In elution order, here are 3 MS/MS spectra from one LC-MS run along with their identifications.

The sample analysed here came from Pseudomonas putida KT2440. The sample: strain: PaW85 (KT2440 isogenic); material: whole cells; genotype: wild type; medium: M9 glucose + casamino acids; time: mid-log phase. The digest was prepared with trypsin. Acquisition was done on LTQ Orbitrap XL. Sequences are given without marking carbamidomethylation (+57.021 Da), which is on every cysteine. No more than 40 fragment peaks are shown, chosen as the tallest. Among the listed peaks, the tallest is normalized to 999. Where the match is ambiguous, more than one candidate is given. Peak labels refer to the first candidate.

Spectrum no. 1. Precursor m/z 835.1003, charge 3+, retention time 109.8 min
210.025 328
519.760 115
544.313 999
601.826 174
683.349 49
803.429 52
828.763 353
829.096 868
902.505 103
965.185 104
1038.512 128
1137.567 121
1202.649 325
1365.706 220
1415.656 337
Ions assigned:
803.43,y7+
902.51,y8+
544.31,y10++
1202.65,y11+
601.83,y11++
1365.71,y12+
683.35,y12++
1038.51,b8+
519.76,b8++
1137.57,b9+
1415.66,b11+
828.76,precursor-H2O+++
829.10,precursor-NH3+++
Possible peptides: {"NQRPELWNVYN(+0.98)GKVNKGESIR at M+1": 0.90}

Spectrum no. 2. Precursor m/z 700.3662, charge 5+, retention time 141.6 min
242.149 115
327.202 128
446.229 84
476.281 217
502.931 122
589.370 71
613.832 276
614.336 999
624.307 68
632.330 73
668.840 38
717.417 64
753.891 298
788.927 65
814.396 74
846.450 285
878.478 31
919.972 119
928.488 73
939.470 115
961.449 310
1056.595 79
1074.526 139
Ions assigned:
476.28,y4+
589.37,y5+
717.42,y6+
1056.60,y9+
788.93,y14++
846.45,y15++
939.47,y17++
668.84,b11++
446.23,b11+++
753.89,b13++
502.93,b13+++
814.40,b22+++
Possible peptides: {"QRVIHVYTHDSIGLGEDGPTHQPIEQLTSLR at M+1": 0.90}

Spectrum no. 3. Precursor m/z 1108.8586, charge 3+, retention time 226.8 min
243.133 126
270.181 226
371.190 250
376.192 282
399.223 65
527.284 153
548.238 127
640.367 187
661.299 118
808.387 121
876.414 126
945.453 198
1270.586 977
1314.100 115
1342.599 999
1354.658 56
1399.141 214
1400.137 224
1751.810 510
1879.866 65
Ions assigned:
376.19,y3+
548.24,y5+
808.39,y7+
945.45,y8+
1354.66,y11+
1751.81,y15+
876.41,y15++
1879.87,y16+
1270.59,y22++
1314.10,y23++
1342.60,y24++
1399.14,y25++
270.18,b3+
399.22,b4+
527.28,b5+
640.37,b6+
243.13,int. IE
371.19,int. IEQ
Possible peptides: {"GVIEQIGSPGEVYDQPANDFVYHFLGDSNR at M+1": 0.85}